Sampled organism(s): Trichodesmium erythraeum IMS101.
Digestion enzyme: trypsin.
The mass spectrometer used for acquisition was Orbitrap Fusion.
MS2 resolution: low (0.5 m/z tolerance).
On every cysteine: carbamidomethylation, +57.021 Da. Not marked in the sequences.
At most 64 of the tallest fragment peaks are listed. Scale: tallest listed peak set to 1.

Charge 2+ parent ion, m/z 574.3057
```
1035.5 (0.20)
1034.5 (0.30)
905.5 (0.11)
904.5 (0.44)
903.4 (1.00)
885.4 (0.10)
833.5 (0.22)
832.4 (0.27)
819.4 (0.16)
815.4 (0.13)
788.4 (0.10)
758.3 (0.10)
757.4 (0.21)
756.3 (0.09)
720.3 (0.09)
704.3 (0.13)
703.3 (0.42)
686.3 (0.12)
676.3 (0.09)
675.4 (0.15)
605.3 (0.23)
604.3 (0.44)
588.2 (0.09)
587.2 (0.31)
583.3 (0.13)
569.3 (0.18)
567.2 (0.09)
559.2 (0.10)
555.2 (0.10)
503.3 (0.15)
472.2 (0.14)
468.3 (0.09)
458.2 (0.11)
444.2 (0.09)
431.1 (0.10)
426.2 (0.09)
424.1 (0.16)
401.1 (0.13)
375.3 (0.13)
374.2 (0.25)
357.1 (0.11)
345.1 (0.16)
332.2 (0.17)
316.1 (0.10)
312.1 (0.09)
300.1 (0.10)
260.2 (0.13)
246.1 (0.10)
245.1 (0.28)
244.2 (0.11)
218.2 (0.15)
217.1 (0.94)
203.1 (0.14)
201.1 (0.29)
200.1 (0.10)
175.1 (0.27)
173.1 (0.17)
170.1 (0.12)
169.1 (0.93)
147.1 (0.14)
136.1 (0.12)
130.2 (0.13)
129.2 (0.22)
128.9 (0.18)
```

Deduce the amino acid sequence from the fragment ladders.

Precursor neutral mass is 1146.597 Da (m/z 574.3057, charge state 2+).

y series, C-terminal residue first, counted from water plus a proton (19.018):
y1 147.1: +128.1 = K/Q
y2 260.2: +113.1 = L/I
y3 374.2: +114.0 = N
y4 503.3: +129.1 = E
y5 604.3: +101.0 = T
y6 703.3: +99.0 = V
y7 832.4: +129.1 = E
y8 903.4: +71.0 = A
y9 1034.5: +131.1 = M
Remainder from the last y ion to MH+: 113.1 = L/I

Series: b; read from: N-terminus; start: a proton (1.007):
b2 245.1: +244.1 = a gap that could be D + E, or F + P, or L/I + M, or M(+15.99) + P
b3 316.1: +71.0 = A

Peptide matched to the spectrum: IMAEVTENLK, computed mass 1146.595 Da. The steps do not tell L from I or K from Q, so the letters chosen there are not shown by the ladders.

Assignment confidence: 99%
Fragment assignments: 147.1 y(1)+; 217.1 a(2)+; 245.1 b(2)+; 260.2 y(2)+; 316.1 b(3)+; 374.2 y(3)+; 503.3 y(4)+; 604.3 y(5)+; 686.3 y(6)-NH3+; 703.3 y(6)+; 704.3 y(6)+ isotope; 756.3 b(7)-H2O+; 815.4 y(7)-NH3+; 832.4 y(7)+; 885.4 y(8)-H2O+; 903.4 y(8)+; 904.5 y(8)+ isotope; 1034.5 y(9)+; 1035.5 y(9)+ isotope